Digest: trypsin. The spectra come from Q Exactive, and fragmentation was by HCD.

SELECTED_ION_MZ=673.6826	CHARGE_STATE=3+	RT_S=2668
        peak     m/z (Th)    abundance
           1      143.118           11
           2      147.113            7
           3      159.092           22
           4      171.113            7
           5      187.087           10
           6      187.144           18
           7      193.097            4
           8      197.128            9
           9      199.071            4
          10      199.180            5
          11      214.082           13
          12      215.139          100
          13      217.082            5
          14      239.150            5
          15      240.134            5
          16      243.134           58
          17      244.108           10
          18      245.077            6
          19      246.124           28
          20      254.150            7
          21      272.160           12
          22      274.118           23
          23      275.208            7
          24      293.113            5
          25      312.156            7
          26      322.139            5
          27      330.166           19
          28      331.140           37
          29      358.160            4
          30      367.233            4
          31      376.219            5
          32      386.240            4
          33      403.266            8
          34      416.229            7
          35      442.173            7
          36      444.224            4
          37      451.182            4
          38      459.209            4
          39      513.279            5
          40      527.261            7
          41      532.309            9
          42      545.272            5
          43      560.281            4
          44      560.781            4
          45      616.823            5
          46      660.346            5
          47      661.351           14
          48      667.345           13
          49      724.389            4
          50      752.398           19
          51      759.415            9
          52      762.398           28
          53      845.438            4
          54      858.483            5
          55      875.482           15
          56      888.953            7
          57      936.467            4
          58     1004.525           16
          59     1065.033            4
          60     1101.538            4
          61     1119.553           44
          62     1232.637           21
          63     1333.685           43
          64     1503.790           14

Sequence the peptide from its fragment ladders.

Charge 3+ and m/z 673.6826 put the neutral mass of the precursor at 2018.026 Da.

y series, read from the C-terminus, starting from water plus a proton (19.018):
y1 147.113: +128.095 = K
y2 275.208: +128.095 = K
y3 403.266: +128.058 = Q
y4 532.309: +129.043 = E
y5 661.351: +129.042 = E
y6 762.398: +101.047 = T
y7 875.482: +113.084 = L/I
y8 1004.525: +129.043 = E
y9 1119.553: +115.028 = D
y10 1232.637: +113.084 = L/I
y11 1333.685: +101.048 = T
y13 1503.790: +170.105 = a gap consistent with A + V, or G + L/I
Remainder from the last y ion to MH+: 515.24 = a gap, not read here

Beginning at a proton (1.007), read the b ions from the N-terminus:
b2 243.134: +242.127 = a gap consistent with E + L/I, or K + N
b3 330.166: +87.032 = S

Between the cleavages of b 330.166 and y 1503.790, by the precursor mass: 186.08 = W

Combined: <242.127>SW<170.105>TLDELTEEQKK. These steps give only the mass of each gap. Any L could be I.

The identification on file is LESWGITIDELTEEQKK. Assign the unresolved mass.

Gap 242.127 -> LE (242.127)
Gap 170.105 -> GI (170.106)
Whole peptide: calculated 2018.021 Da, measured 2018.026.

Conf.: almost certain, 99%
Interpreted peaks: [(215.139, "a2"), (243.134, "b2"), (1119.553, "y9"), (1333.685, "y11"), (331.140, "int(SWG)"), (762.398, "y6"), (246.124, "int(SW-28)"), (274.118, "int(SW)"), (159.092, "Imm-W"), (1232.637, "y10"), (752.398, "y13^2"), (330.166, "b3"), (1004.525, "y8"), (875.482, "y7"), (1503.790, "y13"), (661.351, "y5"), (667.345, "y11^2"), (272.160, "int(GIT)"), (143.118, "int(GI-28)"), (244.108, "int(WG)"), (532.309, "y4"), (403.266, "y3"), (254.150, "int(GIT-18)"), (888.953, "y15^2"), (312.156, "b3-18"), (275.208, "y2"), (147.113, "y1"), (171.113, "int(GI)"), (245.077, "int(DE)"), (616.823, "y10^2"), (217.082, "int(ES)"), (459.209, "int(TIDE)"), (358.160, "int(IDE)"), (560.781, "y9^2 iso1"), (845.438, "y14^2"), (1101.538, "y9-18"), (560.281, "y9^2"), (386.240, "y3-17"), (199.071, "int(ES-18)"), (444.224, "int(SWGI)")]
Probably co-isolated: TGYEISGIEDAERDANIVVFHAGTK (4+, m/z 673.84): b3 322.139, y4 376.219, b4 451.182, y5 513.279, y6 660.346, y7 759.415, y8 858.483